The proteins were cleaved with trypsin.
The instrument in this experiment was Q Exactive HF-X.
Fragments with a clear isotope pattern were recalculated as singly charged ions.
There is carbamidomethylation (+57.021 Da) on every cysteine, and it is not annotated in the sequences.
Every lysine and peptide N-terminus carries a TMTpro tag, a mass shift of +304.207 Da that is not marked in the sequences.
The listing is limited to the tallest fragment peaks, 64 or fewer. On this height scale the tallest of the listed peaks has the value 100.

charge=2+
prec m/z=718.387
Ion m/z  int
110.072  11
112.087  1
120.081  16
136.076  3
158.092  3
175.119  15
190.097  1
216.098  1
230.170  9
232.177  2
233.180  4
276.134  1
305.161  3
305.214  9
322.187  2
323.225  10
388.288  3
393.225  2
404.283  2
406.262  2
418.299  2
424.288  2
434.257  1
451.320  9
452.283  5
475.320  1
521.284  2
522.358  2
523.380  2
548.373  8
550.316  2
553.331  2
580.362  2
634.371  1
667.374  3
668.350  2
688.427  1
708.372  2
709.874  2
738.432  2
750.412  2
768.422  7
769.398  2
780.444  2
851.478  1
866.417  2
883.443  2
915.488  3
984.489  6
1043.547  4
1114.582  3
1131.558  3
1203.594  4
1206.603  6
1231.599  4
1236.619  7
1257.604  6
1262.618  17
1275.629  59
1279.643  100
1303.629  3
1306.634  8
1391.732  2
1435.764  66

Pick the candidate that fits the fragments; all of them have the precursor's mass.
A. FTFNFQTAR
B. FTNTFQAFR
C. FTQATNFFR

Best fit: B

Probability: 0.99
Peak identities: 112.087 -> immonium R-17 | 120.081 -> immonium F | 158.092 -> y1-17 | 175.119 -> y1 | 305.161 -> y2-17 | 305.214 -> intact tag | 322.187 -> y2 | 393.225 -> y3 | 424.288 -> a1 | 452.283 -> b1 | 521.284 -> y4 | 553.331 -> b2 | 667.374 -> b3 | 668.350 -> y5 | 709.874 -> prec-17^2 | 750.412 -> b4-18 | 768.422 -> b4 | 769.398 -> y6 | 866.417 -> y7-17 | 883.443 -> y7 | 915.488 -> b5 | 984.489 -> y8 | 1043.547 -> b6 | 1114.582 -> b7 | 1435.764 -> prec